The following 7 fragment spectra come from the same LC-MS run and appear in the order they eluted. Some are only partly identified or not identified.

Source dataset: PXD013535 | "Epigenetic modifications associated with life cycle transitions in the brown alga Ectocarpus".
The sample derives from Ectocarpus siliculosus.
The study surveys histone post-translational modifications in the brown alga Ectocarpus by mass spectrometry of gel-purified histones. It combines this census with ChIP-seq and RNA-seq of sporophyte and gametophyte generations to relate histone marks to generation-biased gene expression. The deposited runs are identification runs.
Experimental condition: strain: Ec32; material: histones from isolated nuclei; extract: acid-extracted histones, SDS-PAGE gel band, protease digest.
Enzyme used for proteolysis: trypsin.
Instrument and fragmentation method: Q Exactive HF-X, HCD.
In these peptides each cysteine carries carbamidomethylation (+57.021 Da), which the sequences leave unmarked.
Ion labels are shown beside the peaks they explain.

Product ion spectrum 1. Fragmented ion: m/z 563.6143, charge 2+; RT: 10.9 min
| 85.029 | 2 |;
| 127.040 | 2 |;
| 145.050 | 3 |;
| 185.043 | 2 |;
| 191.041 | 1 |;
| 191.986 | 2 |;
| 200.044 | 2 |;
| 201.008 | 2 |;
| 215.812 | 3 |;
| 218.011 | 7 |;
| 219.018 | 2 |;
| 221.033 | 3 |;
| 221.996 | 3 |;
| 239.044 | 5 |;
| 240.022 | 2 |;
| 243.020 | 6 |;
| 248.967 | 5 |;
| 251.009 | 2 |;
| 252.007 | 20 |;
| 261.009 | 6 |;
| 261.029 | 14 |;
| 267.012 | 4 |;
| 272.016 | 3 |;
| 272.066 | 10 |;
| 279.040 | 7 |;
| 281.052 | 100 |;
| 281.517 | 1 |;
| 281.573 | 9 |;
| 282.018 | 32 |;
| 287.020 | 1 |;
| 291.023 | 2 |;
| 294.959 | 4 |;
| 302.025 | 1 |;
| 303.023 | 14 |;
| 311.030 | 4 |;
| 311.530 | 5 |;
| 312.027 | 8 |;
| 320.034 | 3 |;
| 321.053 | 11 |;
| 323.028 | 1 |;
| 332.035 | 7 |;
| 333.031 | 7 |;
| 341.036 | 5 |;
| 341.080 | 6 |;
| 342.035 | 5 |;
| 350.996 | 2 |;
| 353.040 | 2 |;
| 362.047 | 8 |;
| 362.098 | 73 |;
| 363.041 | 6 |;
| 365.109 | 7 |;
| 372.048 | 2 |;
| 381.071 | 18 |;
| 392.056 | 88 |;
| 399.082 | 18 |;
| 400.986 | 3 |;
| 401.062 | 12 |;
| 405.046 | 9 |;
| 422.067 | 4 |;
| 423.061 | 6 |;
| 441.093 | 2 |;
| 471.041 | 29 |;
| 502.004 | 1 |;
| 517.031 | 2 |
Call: unknown

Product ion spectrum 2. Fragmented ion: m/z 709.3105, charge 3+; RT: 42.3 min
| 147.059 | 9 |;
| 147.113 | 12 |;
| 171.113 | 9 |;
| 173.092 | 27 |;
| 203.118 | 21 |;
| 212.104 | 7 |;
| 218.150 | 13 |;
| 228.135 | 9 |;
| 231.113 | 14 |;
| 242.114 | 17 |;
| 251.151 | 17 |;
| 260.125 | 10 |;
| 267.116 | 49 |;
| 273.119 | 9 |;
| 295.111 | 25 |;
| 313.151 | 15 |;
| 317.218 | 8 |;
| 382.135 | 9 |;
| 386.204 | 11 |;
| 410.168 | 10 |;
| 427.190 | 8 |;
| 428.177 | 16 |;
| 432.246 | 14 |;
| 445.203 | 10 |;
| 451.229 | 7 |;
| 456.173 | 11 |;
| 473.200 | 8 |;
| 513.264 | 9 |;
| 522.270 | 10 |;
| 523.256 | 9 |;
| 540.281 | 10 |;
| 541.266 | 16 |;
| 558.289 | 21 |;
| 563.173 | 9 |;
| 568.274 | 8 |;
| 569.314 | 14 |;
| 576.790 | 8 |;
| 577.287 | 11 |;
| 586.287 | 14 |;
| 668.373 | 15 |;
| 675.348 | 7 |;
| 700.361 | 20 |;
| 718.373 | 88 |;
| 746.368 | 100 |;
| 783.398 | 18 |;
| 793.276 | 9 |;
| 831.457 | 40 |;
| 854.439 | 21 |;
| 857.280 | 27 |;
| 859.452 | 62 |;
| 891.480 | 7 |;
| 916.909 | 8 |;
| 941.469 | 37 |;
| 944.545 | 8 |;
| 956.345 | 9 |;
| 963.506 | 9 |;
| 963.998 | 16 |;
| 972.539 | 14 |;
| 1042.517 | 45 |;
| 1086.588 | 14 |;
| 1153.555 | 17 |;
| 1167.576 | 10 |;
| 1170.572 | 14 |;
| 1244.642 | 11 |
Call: no reliable match

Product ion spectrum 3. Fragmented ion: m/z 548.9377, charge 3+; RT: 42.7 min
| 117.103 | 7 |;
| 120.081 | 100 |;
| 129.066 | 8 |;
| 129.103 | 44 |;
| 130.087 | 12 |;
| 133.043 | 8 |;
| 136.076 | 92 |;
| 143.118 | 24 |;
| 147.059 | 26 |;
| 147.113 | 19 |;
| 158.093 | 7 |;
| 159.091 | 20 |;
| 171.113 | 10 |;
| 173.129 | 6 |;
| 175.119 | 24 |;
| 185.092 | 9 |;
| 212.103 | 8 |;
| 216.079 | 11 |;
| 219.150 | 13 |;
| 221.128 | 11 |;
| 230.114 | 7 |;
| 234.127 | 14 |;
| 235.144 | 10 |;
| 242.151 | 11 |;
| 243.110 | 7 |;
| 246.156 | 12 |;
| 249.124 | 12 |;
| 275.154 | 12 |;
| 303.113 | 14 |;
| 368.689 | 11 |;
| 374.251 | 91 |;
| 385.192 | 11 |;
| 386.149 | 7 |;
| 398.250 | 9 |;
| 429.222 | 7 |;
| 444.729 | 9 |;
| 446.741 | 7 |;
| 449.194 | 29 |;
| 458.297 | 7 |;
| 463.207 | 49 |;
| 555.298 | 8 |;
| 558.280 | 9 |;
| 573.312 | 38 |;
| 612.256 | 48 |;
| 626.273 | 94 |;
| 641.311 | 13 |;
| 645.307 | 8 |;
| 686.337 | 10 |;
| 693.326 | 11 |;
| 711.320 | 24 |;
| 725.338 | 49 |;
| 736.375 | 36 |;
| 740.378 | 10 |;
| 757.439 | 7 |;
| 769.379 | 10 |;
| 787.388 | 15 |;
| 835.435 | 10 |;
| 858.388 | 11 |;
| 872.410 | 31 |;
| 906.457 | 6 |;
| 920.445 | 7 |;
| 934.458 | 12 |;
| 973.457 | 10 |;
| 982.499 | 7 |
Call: no peptide assigned

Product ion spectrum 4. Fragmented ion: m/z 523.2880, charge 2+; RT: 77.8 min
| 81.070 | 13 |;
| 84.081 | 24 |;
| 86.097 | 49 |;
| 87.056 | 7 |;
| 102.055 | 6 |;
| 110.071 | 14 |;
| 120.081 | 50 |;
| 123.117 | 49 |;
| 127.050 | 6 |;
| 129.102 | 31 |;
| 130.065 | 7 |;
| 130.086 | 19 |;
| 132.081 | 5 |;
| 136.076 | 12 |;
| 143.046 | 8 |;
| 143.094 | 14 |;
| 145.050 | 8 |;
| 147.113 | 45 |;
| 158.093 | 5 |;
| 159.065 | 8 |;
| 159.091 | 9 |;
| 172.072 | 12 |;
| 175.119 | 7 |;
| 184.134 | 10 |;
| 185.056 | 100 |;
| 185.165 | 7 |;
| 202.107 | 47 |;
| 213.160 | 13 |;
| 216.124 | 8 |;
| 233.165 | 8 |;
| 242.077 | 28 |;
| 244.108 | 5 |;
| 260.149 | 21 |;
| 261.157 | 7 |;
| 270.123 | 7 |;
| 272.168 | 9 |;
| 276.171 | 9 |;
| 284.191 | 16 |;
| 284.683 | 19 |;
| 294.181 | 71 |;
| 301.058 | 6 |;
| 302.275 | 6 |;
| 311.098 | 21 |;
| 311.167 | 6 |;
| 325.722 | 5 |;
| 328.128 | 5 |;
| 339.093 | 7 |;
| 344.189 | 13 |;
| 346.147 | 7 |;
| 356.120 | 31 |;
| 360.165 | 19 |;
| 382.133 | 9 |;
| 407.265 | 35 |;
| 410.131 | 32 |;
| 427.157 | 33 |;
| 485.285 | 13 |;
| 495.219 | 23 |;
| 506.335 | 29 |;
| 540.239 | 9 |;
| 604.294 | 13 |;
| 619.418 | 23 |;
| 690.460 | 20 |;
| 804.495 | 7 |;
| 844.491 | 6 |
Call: unknown

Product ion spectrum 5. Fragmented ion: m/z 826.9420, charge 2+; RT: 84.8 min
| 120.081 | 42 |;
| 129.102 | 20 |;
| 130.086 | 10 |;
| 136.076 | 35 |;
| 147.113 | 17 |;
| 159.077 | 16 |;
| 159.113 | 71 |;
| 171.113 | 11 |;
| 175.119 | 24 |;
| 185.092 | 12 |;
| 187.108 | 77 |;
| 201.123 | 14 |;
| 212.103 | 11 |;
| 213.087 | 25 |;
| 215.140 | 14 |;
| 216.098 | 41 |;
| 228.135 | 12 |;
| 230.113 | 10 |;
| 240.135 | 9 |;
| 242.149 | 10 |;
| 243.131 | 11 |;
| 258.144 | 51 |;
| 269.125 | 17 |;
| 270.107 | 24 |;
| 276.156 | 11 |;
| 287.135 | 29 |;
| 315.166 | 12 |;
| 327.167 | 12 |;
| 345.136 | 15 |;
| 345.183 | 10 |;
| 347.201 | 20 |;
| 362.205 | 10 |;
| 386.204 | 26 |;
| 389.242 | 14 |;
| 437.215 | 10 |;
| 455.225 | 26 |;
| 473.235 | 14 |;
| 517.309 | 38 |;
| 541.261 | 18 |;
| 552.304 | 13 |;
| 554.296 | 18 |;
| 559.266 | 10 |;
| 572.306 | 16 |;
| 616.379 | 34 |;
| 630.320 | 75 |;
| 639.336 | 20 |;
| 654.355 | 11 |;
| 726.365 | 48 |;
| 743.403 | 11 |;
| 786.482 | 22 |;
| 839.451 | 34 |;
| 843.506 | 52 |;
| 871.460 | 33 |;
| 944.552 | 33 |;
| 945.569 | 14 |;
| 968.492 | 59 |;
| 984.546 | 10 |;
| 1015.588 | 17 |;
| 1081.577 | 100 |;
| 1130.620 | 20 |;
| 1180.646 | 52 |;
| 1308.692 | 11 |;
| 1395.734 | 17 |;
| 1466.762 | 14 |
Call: unidentified
Several fragments fit a peptide of similar m/z: ISEQTIFVTTTQDATGGIVGITAR, 3+, precursor 827.11. Ions: y1 175.119, b2 201.123, y3 347.201, y5 517.309, y6 616.379, y8 786.482, y9 843.506, y10 944.552, y11 1015.588, y12 1130.620

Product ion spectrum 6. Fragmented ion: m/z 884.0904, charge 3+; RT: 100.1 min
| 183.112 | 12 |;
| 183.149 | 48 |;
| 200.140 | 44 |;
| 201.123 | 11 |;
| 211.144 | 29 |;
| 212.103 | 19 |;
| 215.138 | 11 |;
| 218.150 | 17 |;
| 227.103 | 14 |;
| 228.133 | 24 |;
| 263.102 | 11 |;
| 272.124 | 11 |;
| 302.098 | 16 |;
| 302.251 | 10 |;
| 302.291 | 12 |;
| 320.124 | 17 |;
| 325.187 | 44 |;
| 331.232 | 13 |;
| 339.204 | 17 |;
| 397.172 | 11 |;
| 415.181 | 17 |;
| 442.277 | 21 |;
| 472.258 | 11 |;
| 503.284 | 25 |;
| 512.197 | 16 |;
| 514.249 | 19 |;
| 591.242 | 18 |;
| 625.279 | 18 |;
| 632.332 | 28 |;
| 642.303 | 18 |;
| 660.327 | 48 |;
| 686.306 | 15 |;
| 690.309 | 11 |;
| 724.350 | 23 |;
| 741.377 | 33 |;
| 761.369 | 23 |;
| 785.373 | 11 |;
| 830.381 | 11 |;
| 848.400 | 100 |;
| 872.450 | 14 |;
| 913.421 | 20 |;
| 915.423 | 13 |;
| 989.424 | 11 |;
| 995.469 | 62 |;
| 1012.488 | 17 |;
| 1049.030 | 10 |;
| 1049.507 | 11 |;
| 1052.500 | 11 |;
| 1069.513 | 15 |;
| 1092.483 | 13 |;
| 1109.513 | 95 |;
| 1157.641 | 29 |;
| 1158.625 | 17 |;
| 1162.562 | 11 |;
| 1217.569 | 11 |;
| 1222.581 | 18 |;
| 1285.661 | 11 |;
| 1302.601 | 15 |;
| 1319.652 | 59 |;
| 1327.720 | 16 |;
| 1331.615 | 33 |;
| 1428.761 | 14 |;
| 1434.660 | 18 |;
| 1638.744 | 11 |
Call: no peptide assigned

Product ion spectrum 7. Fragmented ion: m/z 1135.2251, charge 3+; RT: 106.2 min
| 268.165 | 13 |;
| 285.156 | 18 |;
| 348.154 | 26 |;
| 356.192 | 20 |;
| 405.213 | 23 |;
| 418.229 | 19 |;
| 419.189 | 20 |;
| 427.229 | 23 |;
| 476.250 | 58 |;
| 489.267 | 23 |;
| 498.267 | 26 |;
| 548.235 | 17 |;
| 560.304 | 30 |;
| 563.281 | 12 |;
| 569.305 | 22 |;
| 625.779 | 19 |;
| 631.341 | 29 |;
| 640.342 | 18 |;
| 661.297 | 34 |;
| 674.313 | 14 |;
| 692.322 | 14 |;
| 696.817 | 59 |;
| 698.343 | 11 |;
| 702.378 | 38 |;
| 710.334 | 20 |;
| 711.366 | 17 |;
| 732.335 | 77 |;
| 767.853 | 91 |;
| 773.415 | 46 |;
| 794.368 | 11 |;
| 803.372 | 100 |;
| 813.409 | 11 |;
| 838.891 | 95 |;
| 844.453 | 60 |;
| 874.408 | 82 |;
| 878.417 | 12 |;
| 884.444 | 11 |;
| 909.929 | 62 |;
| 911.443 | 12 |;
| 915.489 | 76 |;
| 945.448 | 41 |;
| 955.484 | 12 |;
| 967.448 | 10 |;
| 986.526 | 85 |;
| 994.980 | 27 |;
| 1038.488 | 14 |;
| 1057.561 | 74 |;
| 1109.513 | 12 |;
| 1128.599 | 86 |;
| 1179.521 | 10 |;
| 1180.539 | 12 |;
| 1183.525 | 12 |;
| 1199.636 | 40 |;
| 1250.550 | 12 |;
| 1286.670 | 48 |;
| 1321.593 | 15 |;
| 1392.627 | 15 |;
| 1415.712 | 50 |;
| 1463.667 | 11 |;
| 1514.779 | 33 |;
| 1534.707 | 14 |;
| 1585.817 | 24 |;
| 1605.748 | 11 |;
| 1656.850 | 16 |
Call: none found